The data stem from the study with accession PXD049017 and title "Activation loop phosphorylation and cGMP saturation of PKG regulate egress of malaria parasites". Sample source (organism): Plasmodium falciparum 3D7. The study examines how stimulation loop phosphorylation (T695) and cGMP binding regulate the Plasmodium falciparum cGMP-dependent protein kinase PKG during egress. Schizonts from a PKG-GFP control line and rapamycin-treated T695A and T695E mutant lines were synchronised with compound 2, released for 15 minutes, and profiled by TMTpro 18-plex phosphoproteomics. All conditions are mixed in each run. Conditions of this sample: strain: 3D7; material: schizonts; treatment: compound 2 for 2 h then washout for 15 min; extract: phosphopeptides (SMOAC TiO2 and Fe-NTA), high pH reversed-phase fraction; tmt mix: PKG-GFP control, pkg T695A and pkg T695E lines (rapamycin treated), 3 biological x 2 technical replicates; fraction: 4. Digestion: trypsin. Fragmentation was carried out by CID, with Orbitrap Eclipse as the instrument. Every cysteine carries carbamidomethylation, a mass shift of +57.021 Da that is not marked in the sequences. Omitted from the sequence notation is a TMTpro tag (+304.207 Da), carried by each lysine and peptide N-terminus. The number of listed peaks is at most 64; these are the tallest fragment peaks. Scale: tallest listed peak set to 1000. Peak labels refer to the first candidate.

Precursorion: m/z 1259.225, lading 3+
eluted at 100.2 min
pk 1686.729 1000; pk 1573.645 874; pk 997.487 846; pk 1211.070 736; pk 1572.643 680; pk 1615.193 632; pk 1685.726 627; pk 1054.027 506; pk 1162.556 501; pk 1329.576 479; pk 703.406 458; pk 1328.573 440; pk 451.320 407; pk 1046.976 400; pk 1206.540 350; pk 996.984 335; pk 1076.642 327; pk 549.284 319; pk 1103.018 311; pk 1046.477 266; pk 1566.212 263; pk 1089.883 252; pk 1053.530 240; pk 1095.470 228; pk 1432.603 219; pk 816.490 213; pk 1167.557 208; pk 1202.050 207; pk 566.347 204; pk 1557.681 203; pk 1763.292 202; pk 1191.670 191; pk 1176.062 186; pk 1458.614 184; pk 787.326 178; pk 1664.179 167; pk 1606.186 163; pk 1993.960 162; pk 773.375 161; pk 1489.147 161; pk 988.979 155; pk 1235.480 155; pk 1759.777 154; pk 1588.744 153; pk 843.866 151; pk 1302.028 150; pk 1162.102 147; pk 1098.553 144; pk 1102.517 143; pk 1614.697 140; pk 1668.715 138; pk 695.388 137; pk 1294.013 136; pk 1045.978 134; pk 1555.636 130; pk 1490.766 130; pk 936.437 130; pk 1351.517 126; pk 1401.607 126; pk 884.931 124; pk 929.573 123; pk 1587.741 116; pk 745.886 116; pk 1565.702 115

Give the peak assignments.
y1 +K = 451.320; y2 +D = 566.347; y3 +H = 703.406; y4 +I = 816.490; y5 +L = 929.573; y6 +F = 1076.642; y7 +D = 1191.670; y10 +S[Phospho]ND = 1587.741; y14^2 = 1045.978; y15^2 +L = 1102.517; b2 +ED = 549.284; b4 +SH = 773.375; b5 +Y = 936.437; b8 +NYD = 1328.573; b10 +ED = 1572.643; b11 +L = 1685.726; b17^2 = 1235.480; y14-H3PO4^2 = 996.984; y15-H3PO4^2 = 1053.530; y14^2 isotope = 1046.477; y14^2 2nd isotope = 1046.976; y15-H3PO4^2 isotope = 1054.027; y15^2 isotope = 1103.018; b8 isotope = 1329.576; b10 isotope = 1573.645; y10 isotope = 1588.744; b11 isotope = 1686.729

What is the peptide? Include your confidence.
EDSHYNYDEDLPQYDS[Phospho]NDDFLIHDK
Posterior probability: 99%

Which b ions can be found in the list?
b2, b4, b5, b8, b10, b11 and b17.